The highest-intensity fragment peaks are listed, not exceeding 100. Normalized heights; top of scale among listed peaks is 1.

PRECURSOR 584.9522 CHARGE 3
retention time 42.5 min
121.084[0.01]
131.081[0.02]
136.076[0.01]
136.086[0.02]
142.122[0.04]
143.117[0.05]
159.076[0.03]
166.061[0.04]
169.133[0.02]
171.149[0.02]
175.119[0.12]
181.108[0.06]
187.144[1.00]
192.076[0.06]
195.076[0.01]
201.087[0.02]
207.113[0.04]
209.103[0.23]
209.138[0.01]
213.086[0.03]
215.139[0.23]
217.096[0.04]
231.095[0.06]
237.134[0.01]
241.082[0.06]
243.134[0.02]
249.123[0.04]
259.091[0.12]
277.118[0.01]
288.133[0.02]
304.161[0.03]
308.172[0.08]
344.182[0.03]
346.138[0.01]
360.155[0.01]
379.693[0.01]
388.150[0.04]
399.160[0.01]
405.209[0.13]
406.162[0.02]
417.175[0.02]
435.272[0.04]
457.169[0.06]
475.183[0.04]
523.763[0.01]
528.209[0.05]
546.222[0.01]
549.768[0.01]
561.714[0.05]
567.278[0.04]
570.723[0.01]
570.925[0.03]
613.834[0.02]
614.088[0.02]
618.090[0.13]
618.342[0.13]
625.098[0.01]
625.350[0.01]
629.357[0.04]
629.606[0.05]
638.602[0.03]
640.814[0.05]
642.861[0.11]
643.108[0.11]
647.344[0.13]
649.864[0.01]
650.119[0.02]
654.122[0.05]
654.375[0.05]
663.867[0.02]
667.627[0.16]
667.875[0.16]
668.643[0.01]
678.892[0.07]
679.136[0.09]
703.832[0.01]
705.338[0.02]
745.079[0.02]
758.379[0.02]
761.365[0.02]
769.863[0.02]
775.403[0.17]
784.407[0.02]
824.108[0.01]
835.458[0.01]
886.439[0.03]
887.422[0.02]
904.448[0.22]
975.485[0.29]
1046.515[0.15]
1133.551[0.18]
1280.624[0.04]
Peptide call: TLEEFSAAEQK[+114.0429]TER (prob. 99%)
Backbone bonds with an ion: 12 of 13
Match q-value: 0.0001
Organism: Mus musculus
Observed mass: 1751.835 Da
Residues whose order the peaks leave open: T1-L2
Peak identities:
* 131.081 = int(SA-CO)
* 159.076 = int(SA)
* 175.119 = y1
* 187.144 = a2
* 201.087 = int(AE)
* 213.086 = int(TE-H2O)
* 215.139 = b2
* 231.095 = int(TE)
* 241.082 = int(EE-H2O)
* 243.134 = int(LE)
* 249.123 = int(EF-CO)
* 259.091 = int(EE)
* 277.118 = int(EF)
* 304.161 = y2
* 344.182 = b3
* 379.693 = y5-NH3 2+
* 388.150 = int(EEF-H2O)
* 405.209 = y3
* 406.162 = int(EEF)
* 523.763 = y8 2+
* 567.278 = y9 2+
* 640.814 = y10 2+
* 647.344 = y4
* 705.338 = y11 2+
* 758.379 = y5-NH3
* 769.863 = y12 2+
* 775.403 = y5
* 886.439 = y6-H2O
* 887.422 = y6-NH3
* 904.448 = y6
* 975.485 = y7
* 1046.515 = y8
* 1133.551 = y9
* 1280.624 = y10

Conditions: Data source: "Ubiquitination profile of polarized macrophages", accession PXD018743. Sample species: Mus musculus. Sample conditions: material: macrophages; treatment: vehicle (PBS); extract: K-ε-GG ubiquitin remnant peptide enrichment. Protease for the digest: trypsin. Tandem mass spectra were obtained on Q Exactive by means of HCD fragmentation.